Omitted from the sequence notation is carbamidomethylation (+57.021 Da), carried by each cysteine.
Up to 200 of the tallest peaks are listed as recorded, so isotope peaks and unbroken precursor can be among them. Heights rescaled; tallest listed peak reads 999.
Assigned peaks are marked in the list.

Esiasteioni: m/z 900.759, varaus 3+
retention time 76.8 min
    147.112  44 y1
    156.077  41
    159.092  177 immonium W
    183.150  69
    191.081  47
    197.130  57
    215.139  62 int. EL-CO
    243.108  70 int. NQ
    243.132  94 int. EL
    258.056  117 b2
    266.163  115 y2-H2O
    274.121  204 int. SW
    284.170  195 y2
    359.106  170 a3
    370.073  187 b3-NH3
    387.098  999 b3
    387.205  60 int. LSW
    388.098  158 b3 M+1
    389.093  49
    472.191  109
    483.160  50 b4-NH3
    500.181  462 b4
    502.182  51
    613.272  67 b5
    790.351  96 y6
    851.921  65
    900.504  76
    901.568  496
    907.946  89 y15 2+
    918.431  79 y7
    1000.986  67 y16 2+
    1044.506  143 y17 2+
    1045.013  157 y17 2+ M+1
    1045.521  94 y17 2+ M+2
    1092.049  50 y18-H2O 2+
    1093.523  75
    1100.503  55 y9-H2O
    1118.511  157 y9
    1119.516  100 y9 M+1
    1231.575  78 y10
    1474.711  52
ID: CN[Ammonia-loss]ELLSWLEVNQLAEKDEFDHK
Match confidence: fair
Precursor neutral mass: 2699.255 Da

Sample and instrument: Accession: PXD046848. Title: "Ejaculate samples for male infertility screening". The sample was sourced from Homo sapiens. Sample details: material: spermatozoa; clinical group: healthy normozoospermic fertile. Enzyme: trypsin. Data were collected on Q Exactive HF.